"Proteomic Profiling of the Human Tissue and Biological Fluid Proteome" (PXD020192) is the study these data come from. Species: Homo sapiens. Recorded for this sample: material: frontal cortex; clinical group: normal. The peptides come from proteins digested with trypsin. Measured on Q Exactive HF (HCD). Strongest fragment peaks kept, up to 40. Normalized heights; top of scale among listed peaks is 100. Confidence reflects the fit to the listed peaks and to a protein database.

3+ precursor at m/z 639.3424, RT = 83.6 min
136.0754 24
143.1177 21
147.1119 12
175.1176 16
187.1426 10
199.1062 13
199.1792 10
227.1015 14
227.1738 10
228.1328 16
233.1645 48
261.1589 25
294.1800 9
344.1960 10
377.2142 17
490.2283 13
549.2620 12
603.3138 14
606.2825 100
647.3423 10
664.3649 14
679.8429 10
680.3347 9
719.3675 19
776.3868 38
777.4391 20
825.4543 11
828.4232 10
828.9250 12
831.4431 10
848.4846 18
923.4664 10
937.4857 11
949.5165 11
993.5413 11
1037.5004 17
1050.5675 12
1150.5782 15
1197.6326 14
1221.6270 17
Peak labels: 175.1176 (y1), 377.2142 (y3), 549.2620 (y5), 606.2825 (y6), 719.3675 (y7), 776.3868 (y8), 923.4664 (y9), 1037.5004 (y10), 1150.5782 (y11), 1221.6270 (y12), 679.8429 (y13(2+)), 828.4232 (y16(2+)), 261.1589 (b2), 993.5413 (b9), 1197.6326 (b11), 647.3423 (b12-17(2+)), 233.1645 (a2), 228.1328 (int(LN)), 828.9250 (y16(2+) isotope)
Putative peptide: LFSPLHALNFGIGGDTTR
Reliability: very high, 99%
PTMs: none
Monoisotopic mass: 1914.9952 Da
Error: +5.3 ppm
Explained intensity: 60%
Bonds covered: 12 of 17
Source protein: Platelet-activating factor acetylhydrolase IB subunit alpha2 (PAFAH1B2, P68402)
Location: 62-79
Taxon: Homo sapiens
Residues the ladder does not order: L1-F2, S3-L5, G14-D15